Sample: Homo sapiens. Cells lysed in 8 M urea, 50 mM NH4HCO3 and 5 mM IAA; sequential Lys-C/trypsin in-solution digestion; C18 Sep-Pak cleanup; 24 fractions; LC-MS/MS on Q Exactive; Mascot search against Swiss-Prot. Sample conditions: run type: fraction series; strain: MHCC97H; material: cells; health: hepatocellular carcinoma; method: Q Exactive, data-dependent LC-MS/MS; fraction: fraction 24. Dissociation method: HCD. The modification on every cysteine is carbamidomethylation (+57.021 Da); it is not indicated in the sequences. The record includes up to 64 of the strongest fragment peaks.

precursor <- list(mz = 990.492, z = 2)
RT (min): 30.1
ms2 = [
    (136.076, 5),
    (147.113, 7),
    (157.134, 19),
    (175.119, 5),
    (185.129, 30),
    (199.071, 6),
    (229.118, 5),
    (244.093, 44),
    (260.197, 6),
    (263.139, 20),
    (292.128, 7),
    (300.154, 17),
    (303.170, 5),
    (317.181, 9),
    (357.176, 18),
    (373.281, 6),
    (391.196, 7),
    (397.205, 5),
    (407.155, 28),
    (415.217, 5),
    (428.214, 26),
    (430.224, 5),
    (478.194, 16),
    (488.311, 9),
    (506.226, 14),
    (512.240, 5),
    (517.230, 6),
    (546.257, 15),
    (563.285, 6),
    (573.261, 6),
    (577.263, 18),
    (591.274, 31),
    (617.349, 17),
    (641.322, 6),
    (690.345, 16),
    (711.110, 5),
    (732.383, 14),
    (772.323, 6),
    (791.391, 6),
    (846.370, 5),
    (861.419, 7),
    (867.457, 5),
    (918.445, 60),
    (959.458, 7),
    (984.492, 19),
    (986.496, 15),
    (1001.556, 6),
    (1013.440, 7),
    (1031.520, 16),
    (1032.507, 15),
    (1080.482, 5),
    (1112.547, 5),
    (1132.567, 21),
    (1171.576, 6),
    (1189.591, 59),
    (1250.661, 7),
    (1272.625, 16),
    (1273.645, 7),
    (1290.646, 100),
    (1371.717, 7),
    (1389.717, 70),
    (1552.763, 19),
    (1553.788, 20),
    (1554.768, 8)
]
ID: AIDQYVTGTIGEDEDLIK
Est. probability: 99%
Bond coverage: 16 of 17
Residues the ladder does not order: A1-I2
Annotation:
- 147.113: y1 +K
- 260.197: y2 +I
- 373.281: y3 +L
- 488.311: y4 +D
- 617.349: y5 +E
- 732.383: y6 +D
- 861.419: y7 +E
- 918.445: y8 +G
- 1031.520: y9 +I
- 1132.567: y10 +T
- 1189.591: y11 +G
- 1290.646: y12 +T
- 1389.717: y13 +V
- 1552.763: y14 +Y
- 185.129: b2 +AI
- 300.154: b3 +D
- 428.214: b4 +Q
- 591.274: b5 +Y
- 690.345: b6 +V
- 791.391: b7 +T
- 1171.576: y11-18
- 1272.625: y12-18
- 1371.717: y13-18
- 573.261: b5-18
- 157.134: a2
- 563.285: a5
- 229.118: int ID
- 244.093: int DQ
- 263.139: int YV
- 292.128: int QY
- 357.176: int IDQ
- 391.196: int QYV
- 407.155: int DQY
- 506.226: int DQYV
- 136.076: imm Y